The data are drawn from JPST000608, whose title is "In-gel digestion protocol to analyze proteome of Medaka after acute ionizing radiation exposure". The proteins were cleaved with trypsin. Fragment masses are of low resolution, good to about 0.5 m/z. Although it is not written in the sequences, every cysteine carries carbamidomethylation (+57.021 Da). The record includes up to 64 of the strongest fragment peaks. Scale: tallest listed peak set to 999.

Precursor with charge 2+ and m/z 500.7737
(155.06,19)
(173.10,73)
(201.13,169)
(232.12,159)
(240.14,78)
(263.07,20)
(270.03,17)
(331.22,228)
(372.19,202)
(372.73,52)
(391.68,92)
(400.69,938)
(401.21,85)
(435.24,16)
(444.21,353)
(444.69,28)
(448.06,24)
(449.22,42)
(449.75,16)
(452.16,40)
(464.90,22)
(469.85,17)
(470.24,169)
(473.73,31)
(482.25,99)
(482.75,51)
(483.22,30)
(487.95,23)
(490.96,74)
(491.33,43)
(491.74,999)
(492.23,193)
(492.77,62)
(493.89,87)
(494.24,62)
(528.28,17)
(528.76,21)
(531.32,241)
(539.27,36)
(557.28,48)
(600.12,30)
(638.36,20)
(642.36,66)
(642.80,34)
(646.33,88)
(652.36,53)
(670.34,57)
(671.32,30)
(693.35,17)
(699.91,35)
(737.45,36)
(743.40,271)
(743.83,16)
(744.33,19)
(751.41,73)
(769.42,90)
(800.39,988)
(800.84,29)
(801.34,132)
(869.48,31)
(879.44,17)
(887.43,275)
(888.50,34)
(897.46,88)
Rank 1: LSGPDSIVGR (confidence 99%)
Mass error: -2.1 ppm
Share of listed intensity explained: 78%
Bond coverage: 8 of 9
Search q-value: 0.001
Precursor neutral mass: 999.533 Da
Residues the ladder does not order: G9-R10
Identified fragments: y2 = 232.12; y3 = 331.22; y4 = 444.21; y5 = 531.32; y6 = 646.33; y7 = 743.40; y7^2 = 372.19; y8 = 800.39; y8^2 = 400.69; y9 = 887.43; b2 = 201.13; b5 = 470.24; b6 = 557.28; b7 = 670.34; b8 = 769.42; y8-H2O^2 = 391.68; y9-H2O = 869.48; b3-H2O = 240.14; b5-H2O = 452.16; b6-H2O = 539.27; b7-H2O = 652.36; b8-H2O = 751.41; a2 = 173.10; a7 = 642.36; precursor-H2O^2 = 491.74; b7 13C = 671.32; y9 13C = 888.50